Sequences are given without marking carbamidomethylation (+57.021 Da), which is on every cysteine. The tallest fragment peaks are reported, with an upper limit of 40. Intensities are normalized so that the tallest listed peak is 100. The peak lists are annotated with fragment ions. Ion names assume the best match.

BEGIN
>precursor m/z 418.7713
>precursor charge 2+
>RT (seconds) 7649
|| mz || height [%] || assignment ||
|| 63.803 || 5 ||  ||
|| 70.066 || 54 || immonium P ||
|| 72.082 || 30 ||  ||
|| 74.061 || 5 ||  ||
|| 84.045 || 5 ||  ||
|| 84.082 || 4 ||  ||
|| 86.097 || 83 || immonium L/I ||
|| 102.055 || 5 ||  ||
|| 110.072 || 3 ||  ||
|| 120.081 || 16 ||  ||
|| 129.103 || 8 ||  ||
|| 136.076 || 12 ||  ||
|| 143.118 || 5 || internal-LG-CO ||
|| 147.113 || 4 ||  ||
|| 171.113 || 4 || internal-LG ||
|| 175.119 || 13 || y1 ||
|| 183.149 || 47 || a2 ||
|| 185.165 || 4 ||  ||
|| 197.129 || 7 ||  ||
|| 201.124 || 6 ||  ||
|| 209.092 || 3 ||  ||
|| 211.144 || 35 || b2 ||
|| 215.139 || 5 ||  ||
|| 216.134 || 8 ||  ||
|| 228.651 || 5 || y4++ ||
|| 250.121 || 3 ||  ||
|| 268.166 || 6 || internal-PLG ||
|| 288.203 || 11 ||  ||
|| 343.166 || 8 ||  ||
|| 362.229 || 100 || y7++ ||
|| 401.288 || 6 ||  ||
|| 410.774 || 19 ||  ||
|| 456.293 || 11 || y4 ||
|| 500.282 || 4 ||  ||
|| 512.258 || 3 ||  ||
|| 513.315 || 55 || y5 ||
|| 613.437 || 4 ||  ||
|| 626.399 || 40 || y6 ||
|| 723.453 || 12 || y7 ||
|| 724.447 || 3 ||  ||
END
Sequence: LPLGPLAR, 0.99
PTMs: none | Elemental formula: C39H69N11O9 | Calculated monoisotopic mass: 835.5280 Da | Mass error: +0.1 ppm | Explained intensity: 71% | Bond coverage: 5 of 7 | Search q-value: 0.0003 | Measured neutral mass: 835.528 Da

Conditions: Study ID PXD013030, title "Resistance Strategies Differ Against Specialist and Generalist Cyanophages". Experimental condition: organism: Synechococcus; treatment: cyanophage infection. Protein cleavage by trypsin. Note that the data were acquired on Q Exactive with HCD fragmentation.